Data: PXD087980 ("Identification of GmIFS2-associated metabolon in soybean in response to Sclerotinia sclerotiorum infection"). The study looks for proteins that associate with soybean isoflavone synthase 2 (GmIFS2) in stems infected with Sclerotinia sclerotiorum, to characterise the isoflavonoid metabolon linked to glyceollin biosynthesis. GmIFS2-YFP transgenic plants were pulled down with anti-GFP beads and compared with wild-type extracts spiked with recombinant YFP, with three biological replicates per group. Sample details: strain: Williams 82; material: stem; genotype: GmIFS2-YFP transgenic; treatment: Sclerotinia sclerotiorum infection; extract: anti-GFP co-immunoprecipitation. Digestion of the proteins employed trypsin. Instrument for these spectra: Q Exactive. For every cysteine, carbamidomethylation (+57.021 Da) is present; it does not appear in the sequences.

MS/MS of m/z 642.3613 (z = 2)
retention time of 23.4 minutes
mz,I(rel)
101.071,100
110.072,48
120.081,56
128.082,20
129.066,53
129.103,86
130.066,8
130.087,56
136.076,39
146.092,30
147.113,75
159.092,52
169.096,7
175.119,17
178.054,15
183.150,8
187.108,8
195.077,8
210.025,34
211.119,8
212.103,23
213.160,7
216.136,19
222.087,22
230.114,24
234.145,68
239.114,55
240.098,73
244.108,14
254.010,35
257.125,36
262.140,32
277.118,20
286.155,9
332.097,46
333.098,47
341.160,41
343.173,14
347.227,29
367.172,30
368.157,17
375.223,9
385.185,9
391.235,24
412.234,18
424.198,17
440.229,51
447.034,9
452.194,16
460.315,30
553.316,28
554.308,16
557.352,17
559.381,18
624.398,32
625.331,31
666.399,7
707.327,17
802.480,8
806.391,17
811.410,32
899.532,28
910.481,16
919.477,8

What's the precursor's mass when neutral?
1282.708 Da; that is (m/z − 1.00728) times 2.

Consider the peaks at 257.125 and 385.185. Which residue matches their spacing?
A gap of 128.060 fits glutamine (Q), residue mass 128.059.

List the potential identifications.
QQQPGWVLLSK, probability 0.99

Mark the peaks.
101.071 a1; 129.103 y1-H2O; 130.087 y1-NH3; 147.113 y1; 159.092 immonium W; 213.160 int VL; 216.136 y2-H2O; 234.145 y2; 239.114 b2-H2O; 240.098 b2-NH3; 244.108 int GW; 257.125 b2; 286.155 int WV; 341.160 int PGW; 347.227 y3; 367.172 b3-H2O; 368.157 b3-NH3; 385.185 b3; 440.229 int PGWV; 460.315 y4; 553.316 int PGWVL; 559.381 y5; 666.399 int PGWVLL; 707.327 b6-H2O; 802.480 y7; 806.391 b7-H2O; 899.532 y8; 919.477 b8-H2O